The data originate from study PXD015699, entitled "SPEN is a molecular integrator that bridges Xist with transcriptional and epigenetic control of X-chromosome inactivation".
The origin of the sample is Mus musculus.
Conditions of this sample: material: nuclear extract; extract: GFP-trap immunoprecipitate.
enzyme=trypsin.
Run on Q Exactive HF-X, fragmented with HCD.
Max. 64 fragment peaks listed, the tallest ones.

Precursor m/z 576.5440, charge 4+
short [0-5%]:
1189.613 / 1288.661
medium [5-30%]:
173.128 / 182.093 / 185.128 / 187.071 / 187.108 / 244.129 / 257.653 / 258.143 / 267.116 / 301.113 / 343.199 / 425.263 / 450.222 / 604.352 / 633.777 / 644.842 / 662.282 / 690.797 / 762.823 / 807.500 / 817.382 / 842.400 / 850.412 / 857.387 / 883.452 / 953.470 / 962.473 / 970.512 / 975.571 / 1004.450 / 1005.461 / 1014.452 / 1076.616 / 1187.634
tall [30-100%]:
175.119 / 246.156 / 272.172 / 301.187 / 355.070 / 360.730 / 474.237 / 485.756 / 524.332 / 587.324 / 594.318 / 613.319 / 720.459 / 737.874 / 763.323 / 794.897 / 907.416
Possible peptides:
1) KDVMLQNGETPKDLSDEKQK (90%)
Modifications: none; Formula: C96H163N27O36S; Theoretical neutral mass: 2302.1475 Da; Precursor error: -0.3 ppm; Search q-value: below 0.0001; From protein: Chromodomain-helicase-DNA-binding protein 4 (Chd4, Q6PDQ2); Protein positions: 1673-1692; Observed mass: 2302.147 Da; Stretches of unproven order: K1-D2, G8-E9, P11-K12, D13-K20
Marked peaks:
ion	m/z
b2	244.13
y4-H2O²⁺	257.65
y2-NH3	258.14
int NGE	301.11
b3	343.20
b4	474.24
b5	587.32
y10²⁺	594.32
y11²⁺	644.84
y13²⁺	737.87
y14²⁺	794.90
y15-NH3²⁺	850.41
y8	962.47
y10	1187.63